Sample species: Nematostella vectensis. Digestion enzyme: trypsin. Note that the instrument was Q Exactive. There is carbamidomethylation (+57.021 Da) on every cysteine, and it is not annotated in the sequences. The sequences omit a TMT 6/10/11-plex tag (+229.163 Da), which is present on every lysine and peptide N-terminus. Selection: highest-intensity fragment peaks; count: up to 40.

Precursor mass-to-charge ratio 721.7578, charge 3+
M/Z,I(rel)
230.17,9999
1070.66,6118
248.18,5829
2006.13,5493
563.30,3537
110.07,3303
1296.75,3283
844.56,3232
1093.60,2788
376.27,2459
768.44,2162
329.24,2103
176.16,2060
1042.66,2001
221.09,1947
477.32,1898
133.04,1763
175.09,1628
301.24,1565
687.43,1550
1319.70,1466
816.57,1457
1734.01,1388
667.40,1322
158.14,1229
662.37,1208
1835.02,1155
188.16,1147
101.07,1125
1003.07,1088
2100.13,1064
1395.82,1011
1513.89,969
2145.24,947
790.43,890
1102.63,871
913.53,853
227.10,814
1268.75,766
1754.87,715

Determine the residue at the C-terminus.
Lysine (K).

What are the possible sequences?
VTGKPEPEVTW[Trp->Kynurenin]TK (fairly high, 90%)

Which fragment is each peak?
230.17 intact tag; 301.24 a1; 329.24 b1; 376.27 y1; 477.32 y2; 667.40 y3; 768.44 y4; 816.57 a4; 844.56 b4; 1042.66 a6; 1070.66 b6; 1093.60 y7; 1268.75 a8; 1296.75 b8; 1319.70 y9; 1395.82 b9; 1835.02 y12

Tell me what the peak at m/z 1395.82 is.
m/z 1395.82 = b9; the first 9 residues (VTGKPEPEV), charge 1+.

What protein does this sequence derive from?
Ig-like domain-containing protein (NEMVEDRAFT_v1g80763, A7RGM1), residues 493 to 505.

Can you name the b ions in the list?
b1, b4, b6, b8 and b9.